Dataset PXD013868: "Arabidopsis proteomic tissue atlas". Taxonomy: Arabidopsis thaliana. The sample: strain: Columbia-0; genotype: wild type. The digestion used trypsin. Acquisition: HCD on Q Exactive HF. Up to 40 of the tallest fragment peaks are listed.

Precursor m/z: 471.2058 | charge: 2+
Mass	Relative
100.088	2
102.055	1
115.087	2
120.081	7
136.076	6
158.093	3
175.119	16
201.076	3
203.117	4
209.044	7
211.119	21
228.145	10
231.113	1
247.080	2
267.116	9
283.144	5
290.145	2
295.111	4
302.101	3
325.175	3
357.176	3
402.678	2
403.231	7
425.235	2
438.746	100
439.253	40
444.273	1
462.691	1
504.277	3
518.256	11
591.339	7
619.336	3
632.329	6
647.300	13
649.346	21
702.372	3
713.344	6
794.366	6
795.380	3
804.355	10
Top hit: M[Oxidation]FEDIDR - confident, 99%
Molecular formula: C39H60N10O15S
Calculated monoisotopic mass: 940.3960 Da
Bond coverage: 6 of 6
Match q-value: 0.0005
Measured neutral mass: 940.397 Da
Order taken from the database: none
Fragment annotation: 175.119 -> y1 | 290.145 -> y2 | 403.231 -> y3 | 518.256 -> y4 | 647.300 -> y5 | 794.366 -> y6 | 295.111 -> b2 | 158.093 -> y1-NH3 | 231.113 -> b2-CH4SO | 267.116 -> a2 | 462.691 -> precursor-NH3(2+) | 102.055 -> imm(E) | 120.081 -> imm(F)